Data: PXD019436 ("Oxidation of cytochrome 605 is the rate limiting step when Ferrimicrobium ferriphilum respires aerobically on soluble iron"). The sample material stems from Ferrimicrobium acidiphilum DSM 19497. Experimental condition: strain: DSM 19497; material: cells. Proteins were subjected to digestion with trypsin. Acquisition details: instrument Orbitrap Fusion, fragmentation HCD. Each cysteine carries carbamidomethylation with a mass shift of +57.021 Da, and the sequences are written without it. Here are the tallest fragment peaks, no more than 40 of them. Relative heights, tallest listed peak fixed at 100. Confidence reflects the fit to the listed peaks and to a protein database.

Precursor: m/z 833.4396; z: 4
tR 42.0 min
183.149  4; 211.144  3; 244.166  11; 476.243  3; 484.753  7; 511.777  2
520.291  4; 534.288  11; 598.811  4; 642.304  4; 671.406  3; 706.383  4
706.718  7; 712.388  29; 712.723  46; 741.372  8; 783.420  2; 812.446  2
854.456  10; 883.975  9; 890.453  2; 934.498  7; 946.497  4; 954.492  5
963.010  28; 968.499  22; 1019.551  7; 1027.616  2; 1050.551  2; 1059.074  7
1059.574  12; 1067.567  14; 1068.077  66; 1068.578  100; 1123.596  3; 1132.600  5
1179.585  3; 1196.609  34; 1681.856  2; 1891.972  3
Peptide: GQYGHVVINVEPLGTGSGYEFVDKITGGVIPK [0.90]
Chemical formula: C152H236N38O46; Calculated mass: 3329.7296 Da; Precursor mass error: -0.1 ppm; Share of listed intensity explained: 93%; Cleavages seen: 13 of 31; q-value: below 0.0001; Organism: Ferrimicrobium acidiphilum; Residues the ladder does not order: G1-V6, G16-V22, D23-I25, T26-I30, P31-K32
Interpreted peaks: 183.149 (int PL-CO), 211.144 (int PL), 244.166 (y2), 476.243 (b9-NH3++), 484.753 (b9++), 534.288 (b10++), 598.811 (b11++), 642.304 (b6), 671.406 (y7), 712.388 (y21+++), 712.723 (y21+++ isotope), 741.372 (b7), 854.456 (b8), 883.975 (y17++), 934.498 (y18++), 954.492 (y19-NH3++), 963.010 (y19++), 968.499 (b9), 1019.551 (y20++), 1027.616 (y10), 1050.551 (b10-NH3), 1059.074 (y21-H2O++), 1059.574 (y21-NH3++), 1067.567 (b10), 1068.077 (y21++), 1068.578 (y21++ isotope), 1123.596 (y22-H2O++), 1132.600 (y22++), 1179.585 (b11-NH3), 1196.609 (b11)